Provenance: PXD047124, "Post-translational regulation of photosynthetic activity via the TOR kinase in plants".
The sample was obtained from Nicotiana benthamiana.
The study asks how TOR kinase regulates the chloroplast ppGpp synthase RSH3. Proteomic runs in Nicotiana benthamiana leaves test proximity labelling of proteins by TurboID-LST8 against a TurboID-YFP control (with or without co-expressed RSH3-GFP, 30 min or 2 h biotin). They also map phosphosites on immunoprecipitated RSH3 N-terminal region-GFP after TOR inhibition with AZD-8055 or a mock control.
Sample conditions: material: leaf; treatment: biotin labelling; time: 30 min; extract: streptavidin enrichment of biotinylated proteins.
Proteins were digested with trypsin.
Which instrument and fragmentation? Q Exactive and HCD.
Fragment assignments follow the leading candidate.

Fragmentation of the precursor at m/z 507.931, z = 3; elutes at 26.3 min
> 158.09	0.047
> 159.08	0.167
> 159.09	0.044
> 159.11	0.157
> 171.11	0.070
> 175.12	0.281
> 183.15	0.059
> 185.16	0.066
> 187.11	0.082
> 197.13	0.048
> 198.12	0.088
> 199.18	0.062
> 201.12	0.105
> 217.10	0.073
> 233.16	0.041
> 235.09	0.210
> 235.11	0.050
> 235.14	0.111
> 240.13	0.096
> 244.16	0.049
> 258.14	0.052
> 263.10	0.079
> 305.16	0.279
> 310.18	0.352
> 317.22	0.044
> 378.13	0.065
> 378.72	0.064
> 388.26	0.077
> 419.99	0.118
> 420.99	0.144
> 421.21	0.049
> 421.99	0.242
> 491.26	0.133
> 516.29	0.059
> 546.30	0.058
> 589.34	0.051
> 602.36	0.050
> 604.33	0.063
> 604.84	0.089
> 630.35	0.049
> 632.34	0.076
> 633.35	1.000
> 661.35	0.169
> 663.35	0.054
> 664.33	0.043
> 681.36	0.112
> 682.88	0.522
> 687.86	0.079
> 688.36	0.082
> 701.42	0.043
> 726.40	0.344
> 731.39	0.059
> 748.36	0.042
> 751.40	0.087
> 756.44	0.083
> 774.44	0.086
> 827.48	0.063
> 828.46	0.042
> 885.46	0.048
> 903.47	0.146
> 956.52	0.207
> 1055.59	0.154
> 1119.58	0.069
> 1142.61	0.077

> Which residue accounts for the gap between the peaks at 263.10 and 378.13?
Difference 115.03, in line with aspartate (D) (residue mass 115.03).

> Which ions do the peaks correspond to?
317.22: y3; 159.11: y3++; 388.26: y4; 604.33: y6; 661.35: y7; 774.44: y8; 903.47: y9; 516.29: y10++; 630.35: y12++; 687.86: y13++; 263.10: b2; 378.13: b3; 748.36: b6; 885.46: y9-H2O; 235.11: a2; 688.36: y13++ isotope

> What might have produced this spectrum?
- FDDLKELGSEAAVK, 0.99

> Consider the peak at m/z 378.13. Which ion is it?
m/z 378.13 = b3; the first 3 residues (FDD), charge 1+.

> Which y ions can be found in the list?
y3, y4, y6, y7, y8, y9, y10, y12 and y13.